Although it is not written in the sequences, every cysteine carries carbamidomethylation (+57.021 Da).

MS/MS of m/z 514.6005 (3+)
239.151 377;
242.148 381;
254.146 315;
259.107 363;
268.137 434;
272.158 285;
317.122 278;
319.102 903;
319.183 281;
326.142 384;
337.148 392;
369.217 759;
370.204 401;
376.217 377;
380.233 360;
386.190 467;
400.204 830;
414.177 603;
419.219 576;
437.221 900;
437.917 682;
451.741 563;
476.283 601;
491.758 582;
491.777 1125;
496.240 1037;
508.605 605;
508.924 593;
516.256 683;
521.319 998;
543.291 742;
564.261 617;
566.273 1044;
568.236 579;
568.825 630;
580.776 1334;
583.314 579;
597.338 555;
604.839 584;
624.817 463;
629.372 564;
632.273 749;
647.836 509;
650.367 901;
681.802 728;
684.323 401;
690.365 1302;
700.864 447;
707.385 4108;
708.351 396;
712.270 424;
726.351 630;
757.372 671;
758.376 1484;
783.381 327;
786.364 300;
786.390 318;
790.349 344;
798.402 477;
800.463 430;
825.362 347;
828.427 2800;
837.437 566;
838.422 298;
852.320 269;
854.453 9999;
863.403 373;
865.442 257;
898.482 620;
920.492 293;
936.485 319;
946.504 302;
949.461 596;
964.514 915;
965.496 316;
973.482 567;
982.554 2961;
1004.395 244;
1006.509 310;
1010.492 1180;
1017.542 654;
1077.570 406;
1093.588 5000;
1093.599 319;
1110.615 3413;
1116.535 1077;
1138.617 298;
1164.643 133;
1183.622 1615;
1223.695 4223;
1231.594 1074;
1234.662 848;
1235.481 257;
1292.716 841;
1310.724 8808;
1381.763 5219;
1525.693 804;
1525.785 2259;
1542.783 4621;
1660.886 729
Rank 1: CASLQKFGERAFK
ID confidence: high
Could also be: none found
Elemental formula: C68H108N20O19S
Calculated monoisotopic mass: 1540.7820 Da
Intensity explained: 53%
Bonds covered: 10 of 12
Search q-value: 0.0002
Protein match: Albumin (ALB, P02768)
Residues: 224-236
Residues the ladder does not order: R10-A11, F12-K13
Labelled peaks:
y7+ 854.453
y11+ 1310.724
y12+ 1381.763
y9-NH3+ 1093.588
y10+ 1223.695
y6+ 707.385
y9+ 1110.615
y8+ 982.554
b10-NH3++ 580.776
y6-NH3+ 690.365
y8++ 491.777
b11-NH3+ 1231.594
y4+ 521.319
b3+ 319.102
y5+ 650.367
y11-H2O+ 1292.716
p-H2O+++ 508.605
b4-H2O+ 414.177
p-NH3+++ 508.924
y7-NH3++ 419.219
y7-NH3+ 837.437
b11++ 624.817

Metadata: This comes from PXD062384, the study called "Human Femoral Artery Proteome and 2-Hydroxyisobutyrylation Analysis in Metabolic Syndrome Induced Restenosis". The sample was taken from Homo sapiens. For digestion, trypsin was used. For these measurements the instrument was timsTOF Pro. The peak lists were processed by MaxQuant, which moves fragments of known charge to their 1+ m/z.